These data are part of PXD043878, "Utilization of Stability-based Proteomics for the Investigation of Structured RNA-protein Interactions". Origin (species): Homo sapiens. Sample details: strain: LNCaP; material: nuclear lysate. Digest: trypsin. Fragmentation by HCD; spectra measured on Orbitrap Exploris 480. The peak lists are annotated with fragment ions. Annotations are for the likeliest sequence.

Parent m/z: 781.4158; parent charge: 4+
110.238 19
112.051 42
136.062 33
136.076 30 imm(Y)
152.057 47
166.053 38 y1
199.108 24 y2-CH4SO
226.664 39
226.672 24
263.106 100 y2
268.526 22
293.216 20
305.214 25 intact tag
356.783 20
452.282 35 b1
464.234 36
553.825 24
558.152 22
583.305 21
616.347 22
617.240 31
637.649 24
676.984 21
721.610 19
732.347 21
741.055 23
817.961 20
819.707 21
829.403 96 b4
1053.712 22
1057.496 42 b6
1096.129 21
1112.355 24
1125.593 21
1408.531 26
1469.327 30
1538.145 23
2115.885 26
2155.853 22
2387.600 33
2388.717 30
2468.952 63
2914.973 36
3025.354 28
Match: [+304.2071]-FFDDPMLLELAK[+304.2071]QDVVLNYPM[+15.9949]
How sure: high
Other contenders: none
Formula: C132[13C]14H226N26[15N]4O40S2; Error: -0.8 ppm; Share of listed intensity explained: 29%; From protein: 116 kDa U5 small nuclear ribonucleoprotein component (EFTUD2, Q15029); Species: Homo sapiens; Precursor neutral mass: 3121.634 Da; Residues the ladder does not order: F2-D4, P5-M6, L7-Y19